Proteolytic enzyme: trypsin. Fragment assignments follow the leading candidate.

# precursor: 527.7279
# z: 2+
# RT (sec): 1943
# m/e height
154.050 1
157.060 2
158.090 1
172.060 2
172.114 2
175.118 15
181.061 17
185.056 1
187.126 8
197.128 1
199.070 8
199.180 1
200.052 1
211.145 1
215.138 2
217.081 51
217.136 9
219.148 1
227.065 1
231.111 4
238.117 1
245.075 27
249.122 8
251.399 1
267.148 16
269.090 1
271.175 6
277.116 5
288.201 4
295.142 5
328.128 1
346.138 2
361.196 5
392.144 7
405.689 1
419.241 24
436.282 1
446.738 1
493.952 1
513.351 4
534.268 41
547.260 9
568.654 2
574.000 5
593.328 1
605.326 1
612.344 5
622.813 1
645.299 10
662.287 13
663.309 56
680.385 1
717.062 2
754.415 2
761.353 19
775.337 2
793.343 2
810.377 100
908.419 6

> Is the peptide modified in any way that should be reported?
None.

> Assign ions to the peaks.
y(1) +R 175.118
y(2) +L 288.201
y(3) +M 419.241
y(4) +D 534.268
y(5) +E 663.309
y(6) +F 810.377
y(6) 2+ 405.689
b(2) +DE 245.075
b(3) +F 392.144
y(1)-NH3 158.090
y(2)-NH3 271.175
y(5)-H2O 645.299
y(6)-NH3 793.343
b(2)-H2O 227.065
a(2) 217.081
int EF-CO 249.122
int EF 277.116

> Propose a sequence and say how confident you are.
#1 DEFEDMLR (99%)